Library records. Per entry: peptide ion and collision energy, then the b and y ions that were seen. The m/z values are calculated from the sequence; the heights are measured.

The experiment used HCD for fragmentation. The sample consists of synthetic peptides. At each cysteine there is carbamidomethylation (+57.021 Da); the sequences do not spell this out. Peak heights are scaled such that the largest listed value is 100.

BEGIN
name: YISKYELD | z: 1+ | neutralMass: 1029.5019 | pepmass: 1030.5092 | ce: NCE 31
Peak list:
277.155 <43.99>[b2] 364.187 <34.01>[b3] 492.282 <37.01>[b4] 655.345 <100.00>[b5]
667.330 <35.01>[y5] 754.362 <52.98>[y6] 784.388 <89.01>[b6] 897.472 <41.99>[b7]
END

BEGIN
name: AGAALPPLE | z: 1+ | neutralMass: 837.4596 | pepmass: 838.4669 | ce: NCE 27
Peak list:
271.140 <4.00>[b4] 358.197 <2.00>[y3] 384.224 <4.00>[b5] 455.250 <100.00>[y4]
481.277 <3.00>[b6] 568.334 <3.00>[y5] 691.414 <1.00>[b8]
END

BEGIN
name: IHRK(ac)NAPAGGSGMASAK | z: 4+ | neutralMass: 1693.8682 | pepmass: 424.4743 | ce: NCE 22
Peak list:
147.113 <6.00>[y1] 188.613 <11.00>[y4²⁺] 218.150 <5.00>[y2] 254.133 <5.00>[y5²⁺]
282.644 <11.00>[y6²⁺] 305.182 <32.01>[y3] 326.160 <14.00>[y7²⁺] 376.219 <96.00>[y4]
377.872 <3.00>[b11³⁺] 381.722 <29.00>[b6²⁺] 430.248 <3.00>[b7²⁺] 465.767 <28.00>[b8²⁺]
494.278 <32.01>[b9²⁺] 507.260 <36.01>[y5] 522.789 <70.02>[b10²⁺] 564.281 <49.00>[y6]
566.305 <22.00>[b11²⁺] 594.815 <100.00>[b12²⁺] 651.313 <27.00>[y7] 660.336 <15.00>[b13²⁺]
762.437 <5.00>[b6]
END

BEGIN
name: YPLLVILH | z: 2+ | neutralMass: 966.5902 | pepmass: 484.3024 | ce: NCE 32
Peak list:
156.077 <100.00>[y1] 261.123 <23.00>[b2] 269.161 <52.00>[y2] 374.207 <11.00>[b3]
382.245 <23.00>[y3] 402.771 <77.98>[y7²⁺] 481.313 <26.00>[y4] 594.397 <68.02>[y5]
707.481 <42.99>[y6] 804.534 <11.00>[y7]
END

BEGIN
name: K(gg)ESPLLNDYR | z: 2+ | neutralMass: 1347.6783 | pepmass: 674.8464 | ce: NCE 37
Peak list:
175.119 <16.00>[y1] 338.182 <100.00>[y2] 372.188 <13.00>[b2] 445.740 <2.00>[y7²⁺]
453.209 <9.00>[y3] 459.220 <17.00>[b3] 567.252 <13.00>[y4] 669.357 <2.00>[b5]
680.336 <18.99>[y5] 782.441 <2.00>[b6] 793.420 <12.00>[y6] 890.473 <81.98>[y7]
977.505 <100.00>[y8] 1106.548 <31.01>[y9]
END

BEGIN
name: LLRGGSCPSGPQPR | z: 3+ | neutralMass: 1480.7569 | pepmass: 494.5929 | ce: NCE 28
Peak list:
175.119 <2.00>[y1] 227.175 <3.00>[b2] 249.145 <20.00>[y4²⁺] 272.172 <21.00>[y2]
277.656 <10.00>[y5²⁺] 292.679 <4.00>[b6²⁺] 369.698 <100.00>[y7²⁺] 372.695 <16.00>[b7²⁺]
383.277 <4.00>[b3] 400.230 <6.00>[y3] 421.221 <5.00>[b8²⁺] 449.714 <4.00>[y8²⁺]
464.737 <9.00>[b9²⁺] 493.248 <5.00>[b10²⁺] 497.283 <75.00>[y4] 554.305 <91.02>[y5]
584.352 <29.00>[b6] 628.302 <7.00>[y12²⁺] 641.337 <52.00>[y6] 684.844 <5.00>[y13²⁺]
738.389 <93.99>[y7] 744.382 <91.99>[b7] 928.467 <5.00>[b9] 985.488 <7.00>[b10]
END

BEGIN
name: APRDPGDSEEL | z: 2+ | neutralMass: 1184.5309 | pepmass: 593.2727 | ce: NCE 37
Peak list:
132.102 <34.01>[y1] 169.097 <2.00>[b2] 261.145 <4.00>[y2] 297.653 <1.00>[b6²⁺]
325.198 <7.00>[b3] 355.167 <10.00>[b7²⁺] 390.187 <4.00>[y3] 398.683 <9.00>[b8²⁺]
440.225 <47.00>[b4] 463.204 <5.00>[b9²⁺] 537.278 <2.00>[b5] 594.299 <13.00>[b6]
709.326 <100.00>[b7] 796.358 <40.99>[b8] 925.401 <79.98>[b9] 1054.444 <25.00>[b10]
1114.501 <2.00>[y10]
END

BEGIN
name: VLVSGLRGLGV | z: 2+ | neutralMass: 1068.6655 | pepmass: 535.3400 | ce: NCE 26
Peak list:
118.086 <2.00>[y1] 175.108 <9.00>[y2] 213.160 <100.00>[b2] 312.228 <15.00>[b3]
345.213 <1.00>[y4] 379.730 <2.00>[y8²⁺] 399.260 <5.00>[b4] 429.264 <20.00>[y9²⁺]
476.801 <3.00>[b10²⁺] 485.806 <4.00>[y10²⁺] 501.314 <4.00>[y5] 614.398 <4.00>[y6]
671.420 <22.00>[y7] 725.467 <3.00>[b7] 758.452 <74.02>[y8] 782.488 <1.00>[b8]
857.520 <83.01>[y9] 895.572 <6.00>[b9] 952.594 <2.00>[b10] 970.604 <6.00>[y10]
END

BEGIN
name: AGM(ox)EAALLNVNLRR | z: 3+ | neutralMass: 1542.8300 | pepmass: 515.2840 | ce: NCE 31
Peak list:
129.066 <3.00>[b2] 175.119 <5.00>[y1] 276.101 <10.00>[b3] 386.233 <4.00>[y6²⁺]
405.144 <3.00>[b4] 442.775 <13.00>[y7²⁺] 499.317 <18.99>[y8²⁺] 534.835 <60.01>[y9²⁺]
570.354 <74.02>[y10²⁺] 634.875 <100.00>[y11²⁺] 708.393 <10.00>[y12²⁺] 736.904 <8.00>[y13²⁺]
END

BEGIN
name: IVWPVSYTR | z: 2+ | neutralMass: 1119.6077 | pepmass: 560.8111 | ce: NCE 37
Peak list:
175.119 <6.00>[y1] 213.160 <10.00>[b2] 276.167 <2.00>[y2] 361.695 <11.00>[y6²⁺]
399.239 <1.00>[b3] 439.230 <3.00>[y3] 526.262 <23.00>[y4] 625.330 <15.00>[y5]
722.383 <100.00>[y6] 908.462 <26.00>[y7] 1007.531 <3.00>[y8]
END